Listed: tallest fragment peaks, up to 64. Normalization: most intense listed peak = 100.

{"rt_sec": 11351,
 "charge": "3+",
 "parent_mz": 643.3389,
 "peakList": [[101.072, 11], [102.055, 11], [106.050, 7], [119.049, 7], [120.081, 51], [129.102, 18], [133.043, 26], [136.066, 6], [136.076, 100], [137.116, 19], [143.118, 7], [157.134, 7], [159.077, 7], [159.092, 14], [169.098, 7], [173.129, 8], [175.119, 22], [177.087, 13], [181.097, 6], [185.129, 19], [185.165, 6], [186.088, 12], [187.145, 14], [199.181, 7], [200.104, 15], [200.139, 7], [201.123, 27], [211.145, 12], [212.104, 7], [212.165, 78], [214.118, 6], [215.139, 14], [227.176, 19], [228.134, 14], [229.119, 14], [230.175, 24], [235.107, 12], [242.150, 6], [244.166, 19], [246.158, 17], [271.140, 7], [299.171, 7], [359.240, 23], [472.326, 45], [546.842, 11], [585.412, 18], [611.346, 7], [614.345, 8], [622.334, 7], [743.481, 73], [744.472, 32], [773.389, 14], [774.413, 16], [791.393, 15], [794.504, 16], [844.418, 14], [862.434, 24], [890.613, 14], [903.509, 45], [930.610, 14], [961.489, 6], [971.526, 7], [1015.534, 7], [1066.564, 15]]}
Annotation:
immonium Y 136.076
y7 743.481
y4 472.326
y8 903.509
immonium C(cam) 133.043
b9 862.434
y3 359.240
y1 175.119
y5 585.412
a2 129.102
y2 246.158
y9 1066.564
b8 791.393
b9-H2O 844.418
b8-H2O 773.389
int AAA 214.118
Putative peptide: VGLTN(+0.98)YAAAYC(+57.02)TGLLLAR
Confidence: very strong, 99%
Chemical formula: C86H138N22O26S
Mass error: +3.9 ppm
Backbone bonds with an ion: 9 of 17
Protein: Large ribosomal subunit protein uL18 (RPL5, P46777)
Residues: 90-107
Observed mass: 1926.995 Da
Order not shown by the fragments: V1-A8, T12-G13

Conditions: Species of origin: Homo sapiens. Conditions of this sample: material: prostate tissue, FFPE radical prostatectomy; extract: whole cell protein extract, FASP digest; method: super-SILAC spike-in, SAX fractionation, Q Exactive. The digestion used trypsin. Fragmentation technique: HCD.